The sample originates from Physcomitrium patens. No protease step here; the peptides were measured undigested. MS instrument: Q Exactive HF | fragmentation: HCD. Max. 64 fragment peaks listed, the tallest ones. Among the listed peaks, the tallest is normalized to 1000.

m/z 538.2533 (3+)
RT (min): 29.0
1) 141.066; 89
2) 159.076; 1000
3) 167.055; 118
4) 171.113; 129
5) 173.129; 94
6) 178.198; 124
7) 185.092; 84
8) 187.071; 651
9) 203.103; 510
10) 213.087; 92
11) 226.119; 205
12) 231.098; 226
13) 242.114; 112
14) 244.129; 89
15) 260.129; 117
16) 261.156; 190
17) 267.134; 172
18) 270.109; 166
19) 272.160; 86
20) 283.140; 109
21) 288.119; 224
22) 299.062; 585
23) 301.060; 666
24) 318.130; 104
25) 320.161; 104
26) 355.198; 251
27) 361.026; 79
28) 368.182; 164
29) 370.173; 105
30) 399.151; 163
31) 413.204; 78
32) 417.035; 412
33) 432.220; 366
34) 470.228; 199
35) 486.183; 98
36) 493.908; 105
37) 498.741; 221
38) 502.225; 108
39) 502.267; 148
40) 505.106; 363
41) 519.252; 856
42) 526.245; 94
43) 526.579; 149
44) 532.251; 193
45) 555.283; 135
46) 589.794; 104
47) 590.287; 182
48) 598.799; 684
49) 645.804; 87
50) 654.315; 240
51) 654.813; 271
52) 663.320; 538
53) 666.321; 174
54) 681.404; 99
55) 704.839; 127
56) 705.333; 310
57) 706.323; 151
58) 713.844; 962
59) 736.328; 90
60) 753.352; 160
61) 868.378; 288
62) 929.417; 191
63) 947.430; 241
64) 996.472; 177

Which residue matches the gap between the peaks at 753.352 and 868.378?
The spacing comes out at 115.026. That corresponds to aspartate (D), residue mass 115.027.

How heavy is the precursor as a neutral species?
1611.738 Da; that is (m/z − 1.00728) times 3.

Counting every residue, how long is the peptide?
Length: 15 residues.

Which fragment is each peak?
159.08 is a2, 713.84 is y13++, 519.25 is y5, 598.80 is y11++, 187.07 is b2, 663.32 is y12++, 203.10 is internal TE-CO, 432.22 is y4, 705.33 is y13-NH3++, 868.38 is y8, 654.81 is y12-NH3++, 947.43 is b9, 654.32 is y12-H2O++, 231.10 is internal TE, 288.12 is b3, 498.74 is y9++, 532.25 is p-H2O+++, 929.42 is b9-H2O, 261.16 is y2, 590.29 is y11-NH3++, 996.47 is y9, 666.32 is y6, 270.11 is b3-H2O, 399.15 is b4-H2O, 753.35 is y7, 555.28 is y10++, 704.84 is y13-H2O++, 260.13 is y5++, 502.23 is y5-NH3, 318.13 is internal TES, 589.79 is y11-H2O++, 486.18 is b5-H2O, 213.09 is internal TE-H2O, 736.33 is y7-NH3, 244.13 is y2-NH3

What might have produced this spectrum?
DATESIKDSFSGNKN - secure

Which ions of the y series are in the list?
y2, y4, y5, y6, y7, y8, y9, y10, y11, y12 and y13.